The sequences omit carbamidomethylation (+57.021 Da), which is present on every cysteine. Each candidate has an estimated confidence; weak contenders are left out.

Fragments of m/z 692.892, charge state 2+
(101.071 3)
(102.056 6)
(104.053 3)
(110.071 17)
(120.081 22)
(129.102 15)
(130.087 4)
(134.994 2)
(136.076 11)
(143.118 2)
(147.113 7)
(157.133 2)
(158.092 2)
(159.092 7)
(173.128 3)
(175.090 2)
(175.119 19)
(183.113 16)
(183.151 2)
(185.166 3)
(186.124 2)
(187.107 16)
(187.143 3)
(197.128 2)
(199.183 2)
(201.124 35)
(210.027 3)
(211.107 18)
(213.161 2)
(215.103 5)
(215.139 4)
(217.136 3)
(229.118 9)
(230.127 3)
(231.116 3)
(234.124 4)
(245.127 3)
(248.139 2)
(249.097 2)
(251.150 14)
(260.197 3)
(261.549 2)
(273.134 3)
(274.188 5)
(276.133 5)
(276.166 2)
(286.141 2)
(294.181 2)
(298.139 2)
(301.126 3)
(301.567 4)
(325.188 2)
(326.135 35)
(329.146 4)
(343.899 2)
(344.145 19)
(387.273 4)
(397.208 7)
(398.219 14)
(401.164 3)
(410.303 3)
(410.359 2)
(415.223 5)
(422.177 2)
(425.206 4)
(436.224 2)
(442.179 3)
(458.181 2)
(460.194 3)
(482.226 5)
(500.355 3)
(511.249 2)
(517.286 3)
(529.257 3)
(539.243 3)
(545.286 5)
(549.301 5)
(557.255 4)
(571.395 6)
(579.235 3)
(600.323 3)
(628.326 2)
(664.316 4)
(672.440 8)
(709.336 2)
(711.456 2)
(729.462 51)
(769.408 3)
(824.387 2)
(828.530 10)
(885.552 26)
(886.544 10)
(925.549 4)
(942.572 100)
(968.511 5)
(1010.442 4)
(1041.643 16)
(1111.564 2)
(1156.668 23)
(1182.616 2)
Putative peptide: EVDVGGVGTALLVR
Estimated probability: 0.99
Lower-ranked matches: nothing close
Mods: none | Monoisotopic mass: 1383.7722 Da | Intensity explained: 59% | Cleavages seen: 12 of 13 | Source protein: Rieske domain-containing protein (DPMN_006726, A0A9D4RV85) | Stretches of unproven order: E1-V2
Annotation: a1 (102.056), y1-NH3 (158.092), y1 (175.119), LV-CO internal (185.166), VD-CO internal (187.107), a2 (201.124), b2-H2O (211.107), LV internal (213.161), VD internal (215.103), b2 (229.118), y2 (274.188), b3-H2O (326.135), DVGG internal (329.146), b3 (344.145), y3 (387.273), b4-H2O (425.206), b5-H2O (482.226), y4 (500.355), b6-H2O (539.243), b6 (557.255), y5 (571.395), y6 (672.440), y7-H2O (711.456), y7 (729.462), y8 (828.530), y9 (885.552), y10-NH3 (925.549), y10 (942.572), y11 (1041.643), y12 (1156.668)

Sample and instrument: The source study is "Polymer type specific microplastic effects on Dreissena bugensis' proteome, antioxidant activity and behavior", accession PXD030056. This one is from Dreissena rostriformis bugensis. The sample: material: digestive gland. Digestion enzyme: trypsin. Spectrometer: Q Exactive HF-X.